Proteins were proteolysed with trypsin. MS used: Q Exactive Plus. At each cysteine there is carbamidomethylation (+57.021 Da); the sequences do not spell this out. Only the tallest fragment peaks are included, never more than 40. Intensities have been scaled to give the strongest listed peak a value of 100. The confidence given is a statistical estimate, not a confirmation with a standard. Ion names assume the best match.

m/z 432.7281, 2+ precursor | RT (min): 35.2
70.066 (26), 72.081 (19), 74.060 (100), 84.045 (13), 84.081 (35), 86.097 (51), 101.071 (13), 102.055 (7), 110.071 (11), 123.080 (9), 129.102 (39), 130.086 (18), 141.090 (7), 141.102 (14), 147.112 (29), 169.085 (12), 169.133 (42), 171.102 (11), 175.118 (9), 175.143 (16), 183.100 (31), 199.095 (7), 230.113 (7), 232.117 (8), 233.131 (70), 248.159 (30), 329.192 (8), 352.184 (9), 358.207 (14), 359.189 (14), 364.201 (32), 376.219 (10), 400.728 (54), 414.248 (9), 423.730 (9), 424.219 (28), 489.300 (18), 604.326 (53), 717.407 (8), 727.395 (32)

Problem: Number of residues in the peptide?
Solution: Residue count: 7.

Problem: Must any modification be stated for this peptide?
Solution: Affirmative: oxidation on M1.

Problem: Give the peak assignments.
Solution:
ion	m/z
y1 +K	147.11
y2 +T	248.16
y3 +Q	376.22
y4 +I	489.30
y5 +D	604.33
y6 +I	717.41
y1-H2O	129.10
y1-NH3	130.09
y3-H2O	358.21
y3-NH3	359.19
a2	233.13
p-CH4SO++	400.73
T immonium	74.06
Q-NH3 immonium	84.05
K-NH3 immonium	84.08
L/I immonium	86.10
Q immonium	101.07

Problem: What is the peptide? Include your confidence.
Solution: M(ox)IDIQTK
Assignment confidence: firm

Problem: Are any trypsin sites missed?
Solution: There are none.